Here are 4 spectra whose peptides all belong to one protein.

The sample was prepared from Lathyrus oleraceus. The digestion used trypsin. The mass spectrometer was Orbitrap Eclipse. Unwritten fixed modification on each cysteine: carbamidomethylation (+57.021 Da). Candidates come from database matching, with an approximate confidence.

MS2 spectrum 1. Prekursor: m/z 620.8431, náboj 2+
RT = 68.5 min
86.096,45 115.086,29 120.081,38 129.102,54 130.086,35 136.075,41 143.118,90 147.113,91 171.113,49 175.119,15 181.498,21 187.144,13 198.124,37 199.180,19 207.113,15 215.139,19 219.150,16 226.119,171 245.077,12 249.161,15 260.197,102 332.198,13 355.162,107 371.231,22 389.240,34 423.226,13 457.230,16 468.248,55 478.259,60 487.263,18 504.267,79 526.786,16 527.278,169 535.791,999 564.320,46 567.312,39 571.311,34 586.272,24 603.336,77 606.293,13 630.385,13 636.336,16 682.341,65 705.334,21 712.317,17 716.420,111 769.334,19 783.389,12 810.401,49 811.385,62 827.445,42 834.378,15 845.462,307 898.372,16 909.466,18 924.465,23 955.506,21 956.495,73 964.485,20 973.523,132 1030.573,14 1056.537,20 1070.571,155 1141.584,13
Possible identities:
- VAPQELVDEIK [very strong]
Peak identities:
  147.113 y1
  260.197 y2
  389.240 y3
  504.267 y4
  603.336 y5
  716.420 y6
  845.462 y7
  973.523 y8
  487.263 y8(2+)
  1070.571 y9
  535.791 y9(2+)
  571.311 y10(2+)
  171.113 b2
  129.102 y1-H2O
  130.086 y1-NH3
  371.231 y3-H2O
  827.445 y7-H2O
  955.506 y8-H2O
  956.495 y8-NH3
  478.259 y8-H2O(2+)
  526.786 y9-H2O(2+)
  527.278 y9-NH3(2+)
  143.118 a2
  198.124 int. PQ-CO
  226.119 int. PQ
  245.077 int. DE
  355.162 int. PQE
  457.230 int. ELVD
  468.248 int. PQEL
  567.312 int. PQELV
  682.341 int. PQELVD
  86.096 immonium L/I
Likely co-fragmented peptide: IAFVSSAAAFEK, 2+, precursor 620.83. Ions: b3 332.198, y3 423.226, y6 636.336, y8 810.401, y9 909.466, y10 1056.537

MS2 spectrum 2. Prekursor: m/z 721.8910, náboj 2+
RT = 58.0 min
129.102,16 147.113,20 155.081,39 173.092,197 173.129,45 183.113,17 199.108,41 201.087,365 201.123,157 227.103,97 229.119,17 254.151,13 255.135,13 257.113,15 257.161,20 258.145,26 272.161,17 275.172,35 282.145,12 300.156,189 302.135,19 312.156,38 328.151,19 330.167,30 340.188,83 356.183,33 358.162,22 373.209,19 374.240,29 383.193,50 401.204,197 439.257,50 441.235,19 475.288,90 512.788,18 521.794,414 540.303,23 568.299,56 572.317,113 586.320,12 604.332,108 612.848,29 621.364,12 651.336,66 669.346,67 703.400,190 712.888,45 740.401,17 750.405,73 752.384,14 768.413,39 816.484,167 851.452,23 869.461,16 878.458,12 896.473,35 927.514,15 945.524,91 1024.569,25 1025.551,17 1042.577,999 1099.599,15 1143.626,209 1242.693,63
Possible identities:
- AEVTPEIVETVQK [very strong]
Peak identities:
  147.113 y1
  275.172 y2
  374.240 y3
  475.288 y4
  604.332 y5
  703.400 y6
  816.484 y7
  945.524 y8
  1042.577 y9
  521.794 y9(2+)
  1143.626 y10
  572.317 y10(2+)
  1242.693 y11
  201.087 b2
  300.156 b3
  401.204 b4
  129.102 y1-H2O
  257.161 y2-H2O
  258.145 y2-NH3
  586.320 y5-H2O
  927.514 y8-H2O
  1024.569 y9-H2O
  1025.551 y9-NH3
  512.788 y9-H2O(2+)
  612.848 y11-H2O(2+)
  282.145 b3-H2O
  383.193 b4-H2O
  173.092 a2
  272.161 a3
  373.209 a4
  712.888 p-H2O(2+)
  173.129 int. VT-CO
  183.113 int. VT-H2O
  199.108 int. TP
  201.123 int. VT
  227.103 int. PE
  229.119 int. EV
  312.156 int. EVT-H2O
  328.151 int. TPE
  330.167 int. EVT
  340.188 int. PEI
  439.257 int. PEIV
  441.235 int. TPEI
  568.299 int. PEIVE
  669.346 int. PEIVET

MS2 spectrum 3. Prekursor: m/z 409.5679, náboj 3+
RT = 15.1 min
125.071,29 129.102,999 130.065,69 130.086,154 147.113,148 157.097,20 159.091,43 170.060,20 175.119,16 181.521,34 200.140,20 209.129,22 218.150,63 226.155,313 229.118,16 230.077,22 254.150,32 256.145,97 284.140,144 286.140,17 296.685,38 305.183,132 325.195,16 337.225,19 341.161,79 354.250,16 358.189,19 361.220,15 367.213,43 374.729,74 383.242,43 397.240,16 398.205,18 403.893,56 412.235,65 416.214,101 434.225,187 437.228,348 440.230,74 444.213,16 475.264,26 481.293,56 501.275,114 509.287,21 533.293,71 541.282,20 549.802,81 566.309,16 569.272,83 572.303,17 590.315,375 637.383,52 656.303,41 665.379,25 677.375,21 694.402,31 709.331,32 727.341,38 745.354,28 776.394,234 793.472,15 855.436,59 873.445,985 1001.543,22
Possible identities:
- KPKPWGVESAK [very strong]
Peak identities:
  147.113 y1
  218.150 y2
  305.183 y3
  434.225 y4
  533.293 y5
  590.315 y6
  776.394 y7
  873.445 y8
  437.228 y8(2+)
  1001.543 y9
  501.275 y9(2+)
  549.802 y10(2+)
  226.155 b2
  354.250 b3
  637.383 b5
  694.402 b6
  793.472 b7
  397.240 b7(2+)
  129.102 y1-H2O
  130.086 y1-NH3
  200.140 y2-H2O
  416.214 y4-H2O
  572.303 y6-H2O
  855.436 y8-H2O
  209.129 b2-NH3
  337.225 b3-NH3
  677.375 b6-NH3
  403.893 p-NH3(3+)
  157.097 int. GV
  229.118 int. VE
  256.145 int. PW-CO
  284.140 int. PW
  286.140 int. GVE
  341.161 int. PWG
  412.235 int. KPW
  440.230 int. PWGV
  509.287 int. PKPW
  566.309 int. PKPWG
  569.272 int. PWGVE
  656.303 int. PWGVES
  665.379 int. PKPWGV
  159.091 immonium W

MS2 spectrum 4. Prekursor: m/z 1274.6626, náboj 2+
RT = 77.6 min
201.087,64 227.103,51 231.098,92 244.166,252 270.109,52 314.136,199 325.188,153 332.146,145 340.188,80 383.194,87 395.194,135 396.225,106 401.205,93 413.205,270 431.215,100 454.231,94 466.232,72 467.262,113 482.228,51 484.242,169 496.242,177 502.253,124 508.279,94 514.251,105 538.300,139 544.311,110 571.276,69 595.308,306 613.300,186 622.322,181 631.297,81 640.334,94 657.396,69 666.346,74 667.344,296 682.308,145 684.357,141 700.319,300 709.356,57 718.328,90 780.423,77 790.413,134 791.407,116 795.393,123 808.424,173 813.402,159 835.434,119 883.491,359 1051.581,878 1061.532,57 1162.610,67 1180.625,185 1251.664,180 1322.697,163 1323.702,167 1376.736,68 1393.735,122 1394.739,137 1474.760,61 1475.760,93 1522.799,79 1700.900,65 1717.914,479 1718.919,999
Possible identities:
- TETVAESIPVQAAAEPAPEINSVPK [very strong]
Peak identities:
  244.166 y2
  544.311 y5
  657.396 y6
  883.491 y8
  1051.581 y10
  1180.625 y11
  1251.664 y12
  1322.697 y13
  1393.735 y14
  1717.914 y17
  231.098 b2
  332.146 b3
  431.215 b4
  502.253 b5
  631.297 b6
  718.328 b7
  1162.610 y11-H2O
  1700.900 y17-NH3
  314.136 b3-H2O
  413.205 b4-H2O
  484.242 b5-H2O
  700.319 b7-H2O
  813.402 b8-H2O
  201.087 int. AE
  227.103 int. EP
  325.188 int. PVQ
  340.188 int. PEI
  395.194 int. EPAP
  396.225 int. PVQA
  401.205 int. ETVA
  454.231 int. PEIN
  467.262 int. PVQAA
  508.279 int. PAPEI
  538.300 int. PVQAAA
  622.322 int. PAPEIN
  640.334 int. PEINSV
  1323.702 y13+i
  1394.739 y14+i

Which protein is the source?
Rhodanese-like domain-containing protein 4 (KIW84_045442, A0A9D5ARR1, Pisum sativum).

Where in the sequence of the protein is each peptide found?
KPKPWGVESAK (133-143), VAPQELVDEIK (344-354), AEVTPEIVETVQK (391-403), TETVAESIPVQAAAEPAPEINSVPK (433-457).

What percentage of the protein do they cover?
Residue count: 60 covered of 492 total (12%).